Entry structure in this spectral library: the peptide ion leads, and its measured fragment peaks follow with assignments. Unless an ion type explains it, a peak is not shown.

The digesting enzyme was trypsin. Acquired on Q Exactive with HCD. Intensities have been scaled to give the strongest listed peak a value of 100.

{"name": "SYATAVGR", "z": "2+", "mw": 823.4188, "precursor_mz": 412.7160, "data": [[60.045, 10, "a1"], [72.081, 13, "immonium V"], [74.061, 12, "immonium T"], [136.076, 21, "immonium Y"], [143.118, 21, "int. AV-CO"], [158.093, 7, "y1-NH3"], [171.112, 4, "int. AV"], [173.092, 4, "int. AT"], [175.119, 16, "y1"], [223.108, 100, "a2"], [232.140, 2, "y2"], [251.103, 25, "b2"], [278.664, 5, "y6-H2O²⁺"], [322.140, 2, "b3"], [331.209, 8, "y3"], [360.195, 2, "y7-H2O²⁺"], [402.246, 12, "y4"], [503.295, 24, "y5"], [556.320, 5, "y6-H2O"], [574.330, 46, "y6"]]}
Confidence: 99%

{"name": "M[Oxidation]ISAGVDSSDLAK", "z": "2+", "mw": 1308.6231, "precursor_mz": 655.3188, "data": [[129.102, 13, "y1-H2O"], [130.086, 4, "y1-NH3"], [147.113, 10, "y1"], [197.128, 9, "b2-CH4SO"], [228.134, 5, "int. AGV"], [233.132, 100, "a2"], [261.127, 44, "b2"], [284.160, 5, "b3-CH4SO"], [330.148, 7, "b3-H2O"], [331.234, 4, "y3"], [348.158, 17, "b3"], [401.185, 5, "b4-H2O"], [533.289, 5, "y5"], [620.327, 10, "y6"], [623.321, 13, "precursor-CH4SO²⁺"], [646.310, 6, "precursor-H2O²⁺"], [735.351, 21, "y7"], [834.415, 6, "y8"], [891.440, 34, "y9"], [962.479, 26, "y10"], [1031.499, 4, "y11-H2O"], [1049.509, 77, "y11"], [1162.589, 5, "y12"]]}
Confidence: 99%

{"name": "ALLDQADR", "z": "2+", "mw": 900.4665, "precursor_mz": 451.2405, "data": [[84.045, 5, "immonium Q-NH3"], [86.097, 100, "immonium L/I"], [88.040, 16, "immonium D"], [101.071, 6, "immonium Q"], [157.133, 63, "a2"], [175.119, 21, "y1"], [185.128, 32, "b2"], [201.123, 8, "int. LD-CO"], [229.118, 5, "int. LD"], [290.144, 2, "y2"], [359.176, 4, "y6²⁺"], [361.183, 6, "y3"], [472.218, 2, "y4-NH3"], [489.240, 21, "y4"], [604.267, 30, "y5"], [717.352, 37, "y6"]]}
Confidence: 99%